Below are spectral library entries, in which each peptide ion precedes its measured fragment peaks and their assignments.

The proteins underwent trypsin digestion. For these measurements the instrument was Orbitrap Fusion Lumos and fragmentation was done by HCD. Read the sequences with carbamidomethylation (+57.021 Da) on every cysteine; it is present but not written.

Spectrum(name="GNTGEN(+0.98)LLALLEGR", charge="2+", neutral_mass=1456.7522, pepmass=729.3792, moz=[658.384, 771.467, 999.577, 1185.640, 587.347, 884.551, 474.264, 232.139, 1128.618, 361.180, 1286.687, 670.264, 783.347, 273.117, 539.170, 403.143, 172.070, 385.132, 175.117, 669.281, 652.253, 557.181, 312.128, 442.153, 498.215, 181.610, 199.179, 556.197, 441.170, 227.112, 302.096, 280.164, 216.096, 642.268, 256.090, 287.133, 854.387, 288.201, 424.144, 269.086, 624.257, 288.116, 313.111, 255.107, 136.075, 127.049, 853.398, 396.150, 1167.623, 687.294, 463.252, 129.101, 227.174, 521.159, 634.841, 249.158, 243.132, 229.117, 611.300, 500.281, 295.101, 235.106, 270.107, 836.379], ab=[1000, 799, 595, 594, 449, 385, 381, 267, 243, 231, 134, 103, 98, 96, 94, 88, 83, 82, 72, 71, 70, 62, 61, 60, 59, 57, 57, 56, 56, 53, 51, 51, 50, 49, 49, 49, 48, 45, 44, 43, 42, 42, 40, 40, 38, 38, 36, 34, 33, 33, 33, 33, 31, 31, 31, 31, 30, 30, 30, 30, 29, 29, 29, 29], ion=["y6", "y7", "y9", "y11", "y5", "y8", "y4", "y2", "y10", "y3", "y12", "b7-NH3", "b8-NH3", "b3", "", "TGEN(+0.98) internal", "b2", "", "y1", "b7-H2O", "", "b6-NH3", "b4-H2O", "b5-NH3", "", "", "LL-CO internal", "b6-H2O", "b5-H2O", "", "GEN(+0.98) internal", "", "NT internal", "", "b3-NH3", "", "b9-NH3", "", "", "", "", "TGE internal", "b4-NH3", "b3-H2O", "", "", "b9-H2O", "", "y11-H2O", "b7", "", "", "LL internal", "", "y12-H2O++", "", "LE internal", "N(+0.98)L internal", "", "", "", "", "TGE-H2O internal", ""])
Probability correct: 99%